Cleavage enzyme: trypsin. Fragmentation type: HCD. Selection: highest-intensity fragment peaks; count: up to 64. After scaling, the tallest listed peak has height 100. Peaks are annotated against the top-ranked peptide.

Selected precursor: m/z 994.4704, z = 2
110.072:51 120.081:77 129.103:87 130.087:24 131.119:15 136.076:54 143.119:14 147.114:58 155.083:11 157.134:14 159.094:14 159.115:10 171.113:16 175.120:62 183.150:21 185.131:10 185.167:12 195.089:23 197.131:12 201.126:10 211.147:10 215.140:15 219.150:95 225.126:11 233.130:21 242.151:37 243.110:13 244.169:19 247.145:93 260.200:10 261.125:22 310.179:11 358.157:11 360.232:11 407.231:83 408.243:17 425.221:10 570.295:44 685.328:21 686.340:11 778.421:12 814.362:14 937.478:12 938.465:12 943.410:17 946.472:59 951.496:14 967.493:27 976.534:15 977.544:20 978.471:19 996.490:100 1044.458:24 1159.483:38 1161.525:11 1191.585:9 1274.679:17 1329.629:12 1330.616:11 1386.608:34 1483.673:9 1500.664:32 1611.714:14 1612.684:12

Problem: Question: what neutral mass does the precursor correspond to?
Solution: 1986.926 Da, obtained as 2 × (m/z − 1.00728).

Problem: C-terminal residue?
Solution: Lysine, written K.

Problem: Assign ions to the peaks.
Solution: 147.114 y1 +K, 310.179 y2 +Y, 407.231 y3 +P, 570.295 y4 +Y, 685.328 y5 +D, 814.362 y6 +E, 943.410 y7 +E, 1044.458 y8 +T, 1159.483 y9 +D, 1386.608 y12 +GGI, 1500.664 y13 +N, 247.145 b2 +FV, 360.232 b3 +I, 129.103 y1-H2O, 130.087 y1-NH3, 219.150 a2, 143.119 int GI-CO, 171.113 int GI, 233.130 int YP-CO, 242.151 int IQ, 243.110 int QN, 261.125 int YP, 120.081 immonium F, 136.076 immonium Y

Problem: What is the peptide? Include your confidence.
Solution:
1. FVIQNGGIDTEEDYPYK	99%

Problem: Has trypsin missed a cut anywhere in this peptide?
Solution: None.

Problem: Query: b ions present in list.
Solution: b2 and b3.

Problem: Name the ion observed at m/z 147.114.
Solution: The peak at m/z 147.114 is y1: the last residue (K), charge 1+.